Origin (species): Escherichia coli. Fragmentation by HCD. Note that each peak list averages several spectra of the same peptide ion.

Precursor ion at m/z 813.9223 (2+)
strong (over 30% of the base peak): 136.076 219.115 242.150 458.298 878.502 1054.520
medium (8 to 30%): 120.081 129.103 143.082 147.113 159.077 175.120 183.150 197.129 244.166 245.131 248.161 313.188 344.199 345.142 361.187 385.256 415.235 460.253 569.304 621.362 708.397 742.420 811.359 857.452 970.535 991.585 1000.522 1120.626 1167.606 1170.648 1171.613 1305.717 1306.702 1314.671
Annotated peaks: y1 +K 147.113, y2 +T 248.161, y4 +PI 458.298, y5 +Y 621.362, y6 +S 708.397, y8 +GL 878.502, y9 +L 991.585, y10 +E 1120.626, y13 +GGA 1305.717, b2 +TG 159.077, y1-H2O 129.103, immonium Y 136.076, y13 13C 1306.702
Assignment: TGYGGAELGLSYPITK
How sure: 99%
Next best: none
Molecular formula: C74H115N17O24
Matched intensity: 42%
Species: Escherichia coli